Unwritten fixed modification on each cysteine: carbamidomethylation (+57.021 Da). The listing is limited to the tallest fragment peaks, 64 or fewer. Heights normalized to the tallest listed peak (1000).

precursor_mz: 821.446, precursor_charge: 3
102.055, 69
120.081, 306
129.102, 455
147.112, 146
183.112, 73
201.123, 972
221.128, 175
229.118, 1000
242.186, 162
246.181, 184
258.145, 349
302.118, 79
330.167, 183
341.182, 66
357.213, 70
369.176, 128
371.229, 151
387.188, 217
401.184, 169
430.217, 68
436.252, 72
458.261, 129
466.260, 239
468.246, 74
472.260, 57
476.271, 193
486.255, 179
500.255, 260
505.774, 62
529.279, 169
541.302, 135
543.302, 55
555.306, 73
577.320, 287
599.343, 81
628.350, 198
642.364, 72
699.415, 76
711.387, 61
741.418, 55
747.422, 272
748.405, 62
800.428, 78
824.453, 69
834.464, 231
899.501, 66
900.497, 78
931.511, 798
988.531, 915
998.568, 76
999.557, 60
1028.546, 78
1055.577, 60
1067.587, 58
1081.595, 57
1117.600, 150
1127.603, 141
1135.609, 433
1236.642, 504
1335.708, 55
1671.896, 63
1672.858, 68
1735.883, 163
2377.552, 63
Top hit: VETGVIKPGM[Oxidation]VVTFGPSGLTTEVK (50%); VETGVLKPGM[Oxidation]VVTFGPSGLTTEVK (50%)
The I/L forms fit the peaks equally well.
What each peak is for the first candidate:
147.112	y1
246.181	y2
476.271	y4
577.320	y5
747.422	y7
834.464	y8
931.511	y9
466.260	y9²⁺
988.531	y10
1135.609	y11
1236.642	y12
1335.708	y13
1735.883	y17
1117.600	y22²⁺
229.118	b2
330.167	b3
387.188	b4
486.255	b5
599.343	b6
1028.546	b10
1127.603	b11
129.102	y1-H2O
357.213	y3-H2O
458.261	y4-H2O
1671.896	y17-CH4SO
369.176	b4-H2O
468.246	b5-H2O
505.774	b10-H2O²⁺
555.306	b11-H2O²⁺
201.123	a2
242.186	int(IK)
258.145	int(TGV)
302.118	int(PGM[Oxidation])
371.229	int(TGVI)
401.184	int(PGM[Oxidation]V)
500.255	int(PGM[Oxidation]VV)
102.055	imm. E
120.081	imm. F

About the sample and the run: Proteins were subjected to digestion with trypsin. Source instrument: Q Exactive.